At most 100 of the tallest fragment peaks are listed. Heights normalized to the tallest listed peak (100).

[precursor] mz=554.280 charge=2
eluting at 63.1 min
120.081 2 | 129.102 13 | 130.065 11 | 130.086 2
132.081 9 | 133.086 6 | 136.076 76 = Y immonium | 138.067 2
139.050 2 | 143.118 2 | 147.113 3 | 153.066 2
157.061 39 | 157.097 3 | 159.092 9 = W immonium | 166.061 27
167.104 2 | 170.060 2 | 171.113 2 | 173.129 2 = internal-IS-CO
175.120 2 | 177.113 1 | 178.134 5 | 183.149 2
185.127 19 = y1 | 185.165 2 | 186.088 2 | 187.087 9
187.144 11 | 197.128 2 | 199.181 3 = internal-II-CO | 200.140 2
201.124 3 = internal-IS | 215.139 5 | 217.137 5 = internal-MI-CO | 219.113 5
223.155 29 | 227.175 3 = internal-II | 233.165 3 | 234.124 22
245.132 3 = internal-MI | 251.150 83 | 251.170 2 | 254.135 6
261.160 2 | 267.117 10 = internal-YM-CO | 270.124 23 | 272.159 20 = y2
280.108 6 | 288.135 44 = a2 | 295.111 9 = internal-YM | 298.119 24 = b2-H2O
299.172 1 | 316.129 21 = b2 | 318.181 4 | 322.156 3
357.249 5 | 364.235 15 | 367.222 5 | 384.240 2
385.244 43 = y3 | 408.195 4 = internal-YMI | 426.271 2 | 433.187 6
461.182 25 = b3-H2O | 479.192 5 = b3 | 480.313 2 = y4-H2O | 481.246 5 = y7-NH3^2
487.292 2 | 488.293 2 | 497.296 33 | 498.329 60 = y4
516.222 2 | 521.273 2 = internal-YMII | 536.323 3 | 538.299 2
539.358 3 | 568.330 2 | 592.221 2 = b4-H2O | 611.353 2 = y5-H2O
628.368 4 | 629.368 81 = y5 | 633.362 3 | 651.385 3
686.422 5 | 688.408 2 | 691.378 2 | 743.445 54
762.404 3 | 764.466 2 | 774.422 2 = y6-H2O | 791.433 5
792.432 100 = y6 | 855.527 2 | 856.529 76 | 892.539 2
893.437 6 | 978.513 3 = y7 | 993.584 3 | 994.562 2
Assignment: EWYMIISR[Label:13C(6)15N(4)] (very strong, 99%)
Monoisotopic mass: 1106.5458 Da
Explained intensity: 49%
Cleavages seen: 7 of 7
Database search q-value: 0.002
Source protein: E3 ubiquitin-protein ligase HUWE1 (HUWE1, Q7Z6Z7)
Precursor neutral mass: 1106.545 Da
Stretches of unproven order: none

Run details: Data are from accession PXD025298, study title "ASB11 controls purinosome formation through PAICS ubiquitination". Species of origin: Homo sapiens. Recorded for this sample: material: kidney cells; treatment: proteasome inhibitor MG132; dose: 1 mM; time: 16 hours; medium: SILAC DMEM with 10% dialyzed fetal bovine serum; extract: K-ε-GG ubiquitin remnant peptide enrichment; method: SILAC (heavy Arg10/Lys6 vs light), Orbitrap Elite; silac mix: ASB11 overexpression (heavy) vs empty vector (light). Protease used: trypsin. Spectra were acquired by HCD fragmentation.